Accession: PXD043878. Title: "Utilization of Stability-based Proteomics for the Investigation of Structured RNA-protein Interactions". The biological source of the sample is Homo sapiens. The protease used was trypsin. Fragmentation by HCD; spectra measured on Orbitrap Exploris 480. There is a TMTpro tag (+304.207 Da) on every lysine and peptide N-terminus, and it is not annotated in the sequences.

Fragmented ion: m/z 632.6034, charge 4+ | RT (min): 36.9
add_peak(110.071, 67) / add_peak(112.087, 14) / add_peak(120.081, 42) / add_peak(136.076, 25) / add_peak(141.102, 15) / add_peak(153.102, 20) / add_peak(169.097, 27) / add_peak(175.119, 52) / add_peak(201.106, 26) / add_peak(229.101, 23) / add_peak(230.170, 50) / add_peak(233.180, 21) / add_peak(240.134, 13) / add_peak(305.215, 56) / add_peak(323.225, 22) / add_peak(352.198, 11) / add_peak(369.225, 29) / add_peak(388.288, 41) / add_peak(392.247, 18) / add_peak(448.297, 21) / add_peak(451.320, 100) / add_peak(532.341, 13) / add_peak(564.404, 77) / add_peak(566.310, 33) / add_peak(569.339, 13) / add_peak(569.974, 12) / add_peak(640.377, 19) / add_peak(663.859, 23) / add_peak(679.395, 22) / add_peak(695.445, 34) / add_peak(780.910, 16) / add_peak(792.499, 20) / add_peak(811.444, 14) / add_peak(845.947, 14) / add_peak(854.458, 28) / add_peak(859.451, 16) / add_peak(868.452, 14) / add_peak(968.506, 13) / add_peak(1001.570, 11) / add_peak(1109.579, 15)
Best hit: SPIRQDRGEFSASPMLK, probability 90%
Molecular formula: C98[13C]14H185N27[15N]4O32S
Calculated monoisotopic mass: 2526.3874 Da
Matched intensity: 40%
Bond coverage: 6 of 16
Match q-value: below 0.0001
From protein: Serine/arginine repetitive matrix protein 2 (SRRM2, Q9UQ35)
Location: 1112-1128
Order not shown by the fragments: P2-D6, R7-S13
Identified fragments:
451.320 y1
564.404 y2
695.445 y3
792.499 y4
392.247 b1
1001.570 b6
868.452 b13++
663.859 b9-NH3++
780.910 b11-NH3++
859.451 b13-H2O++
112.087 R-NH3 immonium
120.081 F immonium
305.215 cleaved tag